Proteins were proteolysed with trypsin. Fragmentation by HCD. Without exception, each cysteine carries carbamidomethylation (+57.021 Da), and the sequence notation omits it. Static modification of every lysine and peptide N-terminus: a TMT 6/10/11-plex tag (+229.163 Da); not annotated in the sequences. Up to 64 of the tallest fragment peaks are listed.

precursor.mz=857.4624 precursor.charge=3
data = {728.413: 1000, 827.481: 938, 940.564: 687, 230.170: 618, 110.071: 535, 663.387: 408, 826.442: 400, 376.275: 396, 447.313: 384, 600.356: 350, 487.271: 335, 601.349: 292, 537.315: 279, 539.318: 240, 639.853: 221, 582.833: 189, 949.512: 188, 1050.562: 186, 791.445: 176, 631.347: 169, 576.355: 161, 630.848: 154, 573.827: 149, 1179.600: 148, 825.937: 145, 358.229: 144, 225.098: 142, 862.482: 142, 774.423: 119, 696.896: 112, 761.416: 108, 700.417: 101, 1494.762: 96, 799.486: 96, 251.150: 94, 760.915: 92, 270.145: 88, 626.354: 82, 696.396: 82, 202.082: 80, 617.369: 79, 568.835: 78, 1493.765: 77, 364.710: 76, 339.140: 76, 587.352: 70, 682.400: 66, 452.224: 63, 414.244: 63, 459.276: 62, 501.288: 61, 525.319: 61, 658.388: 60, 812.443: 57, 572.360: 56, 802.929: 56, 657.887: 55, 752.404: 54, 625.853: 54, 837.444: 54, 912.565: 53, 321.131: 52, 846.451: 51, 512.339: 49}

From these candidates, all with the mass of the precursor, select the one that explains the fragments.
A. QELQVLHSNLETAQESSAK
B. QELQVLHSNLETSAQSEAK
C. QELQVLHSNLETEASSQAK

QELQVLHSNLETSAQSEAK, listed as B. b and y ions with a match: 17 for A, 21 for B and 17 for C.

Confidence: firm
Fragment ions: 728.413 (b4), 827.481 (b5), 940.564 (b6), 230.170 (intact tag), 110.071 (immonium H), 663.387 (y4), 376.275 (y1), 447.313 (y2), 600.356 (b3), 487.271 (b2), 539.318 (b7^2), 639.853 (b9^2), 582.833 (b8^2), 949.512 (y7), 1050.562 (y8), 791.445 (y5), 631.347 (b9-H2O^2 M+1), 576.355 (y3), 630.848 (b9-H2O^2), 573.827 (b8-H2O^2), 1179.600 (y9), 358.229 (b1), 225.098 (int HS), 862.482 (y6), 774.423 (y5-NH3), 696.896 (b10^2 M+1), 761.416 (b11^2 M+1), 700.417 (a4), 1494.762 (y12 M+1), 799.486 (a5), 251.150 (int LH), 760.915 (b11^2), 696.396 (b10^2), 202.082 (int SN), 1493.765 (y12), 339.140 (int HSN), 452.224 (int LHSN), 459.276 (a2), 572.360 (a3), 802.929 (b12-NH3^2), 752.404 (b11-NH3^2), 912.565 (a6), 321.131 (int HSN-H2O), 846.451 (b13-NH3^2)